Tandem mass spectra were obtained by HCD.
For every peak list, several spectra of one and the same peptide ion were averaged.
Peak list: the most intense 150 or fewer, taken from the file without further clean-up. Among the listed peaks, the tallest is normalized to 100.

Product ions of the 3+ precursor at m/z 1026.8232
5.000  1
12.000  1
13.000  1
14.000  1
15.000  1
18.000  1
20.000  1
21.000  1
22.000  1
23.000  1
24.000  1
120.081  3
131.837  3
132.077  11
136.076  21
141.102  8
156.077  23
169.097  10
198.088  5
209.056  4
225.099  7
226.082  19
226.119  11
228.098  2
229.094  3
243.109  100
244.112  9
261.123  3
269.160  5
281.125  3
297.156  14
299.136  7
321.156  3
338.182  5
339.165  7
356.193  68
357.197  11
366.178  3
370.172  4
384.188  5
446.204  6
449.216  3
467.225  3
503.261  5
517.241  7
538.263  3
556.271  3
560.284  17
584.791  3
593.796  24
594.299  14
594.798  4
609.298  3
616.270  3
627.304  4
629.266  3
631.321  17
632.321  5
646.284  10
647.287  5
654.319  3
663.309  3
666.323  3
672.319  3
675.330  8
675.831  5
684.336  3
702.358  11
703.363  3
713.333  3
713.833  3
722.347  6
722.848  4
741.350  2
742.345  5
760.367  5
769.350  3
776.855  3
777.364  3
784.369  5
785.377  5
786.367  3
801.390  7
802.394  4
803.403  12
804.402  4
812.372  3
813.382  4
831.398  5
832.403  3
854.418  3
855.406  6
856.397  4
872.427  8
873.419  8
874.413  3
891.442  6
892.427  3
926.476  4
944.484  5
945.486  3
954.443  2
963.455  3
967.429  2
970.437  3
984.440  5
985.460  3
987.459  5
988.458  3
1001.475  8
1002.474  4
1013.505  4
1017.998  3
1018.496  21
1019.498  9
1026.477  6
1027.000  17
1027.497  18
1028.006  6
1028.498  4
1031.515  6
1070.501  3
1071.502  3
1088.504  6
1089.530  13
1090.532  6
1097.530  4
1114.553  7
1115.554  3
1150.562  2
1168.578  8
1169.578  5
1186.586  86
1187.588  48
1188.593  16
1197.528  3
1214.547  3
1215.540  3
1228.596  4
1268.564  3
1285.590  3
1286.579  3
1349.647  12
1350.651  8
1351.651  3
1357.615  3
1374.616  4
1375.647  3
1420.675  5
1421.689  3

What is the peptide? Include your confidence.
NQLPSNFAELNNTGSAAYPAGASTAAGFLSH
Est. probability: 95%

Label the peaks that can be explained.
156.077 is y1; 503.261 is y4; 560.284 is y5; 631.321 is y6; 702.358 is y7; 803.403 is y8; 1018.496 is y11; 1089.530 is y12; 1186.586 is y13; 593.796 is y13(2+); 1349.647 is y14; 675.330 is y14(2+); 1420.675 is y15; 243.109 is b2; 356.193 is b3; 654.319 is b6; 801.390 is b7; 872.427 is b8; 1001.475 is b9; 1114.553 is b10; 1228.596 is b11; 1168.578 is y13-18; 584.791 is y13-18(2+); 666.323 is y14-18(2+); 225.099 is b2-18; 226.082 is b2-17; 338.182 is b3-18; 339.165 is b3-17; 784.369 is b7-17; 854.418 is b8-18; 855.406 is b8-17; 984.440 is b9-17; 1097.530 is b10-17; 141.102 is internal PA-28; 169.097 is internal PA; 226.119 is internal PAG; 229.094 is internal NN; 261.123 is internal YP; 281.125 is internal PSN-18; 297.156 is internal PAGA; 299.136 is internal PSN; 384.188 is internal PAGAS; 446.204 is internal PSNF; 517.241 is internal PSNFA; 646.284 is internal PSNFAE; 120.081 is imm F; 136.076 is imm Y; 244.112 is b2+i; 357.197 is b3+i; 594.299 is y13(2+)+i; 594.798 is y13(2+)+2i; 632.321 is y6+i; 647.287 is internal PSNFAE+i; 675.831 is y14(2+)+i; 703.363 is y7+i; 785.377 is b7-17+i; 786.367 is b7-17+2i; 802.394 is b7+i; 804.402 is y8+i; 856.397 is b8-17+i; 873.419 is b8+i; 874.413 is b8+2i; 1002.474 is b9+i; 1019.498 is y11+i; 1090.532 is y12+i; 1115.554 is b10+i; 1169.578 is y13-18+i; 1187.588 is y13+i; 1188.593 is y13+2i; 1350.651 is y14+i; 1351.651 is y14+2i; 1421.689 is y15+i

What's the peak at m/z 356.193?
The identity of the m/z 356.193 peak is b3: the first 3 residues (NQL), charge 1+.

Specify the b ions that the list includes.
b2, b3, b6, b7, b8, b9, b10 and b11.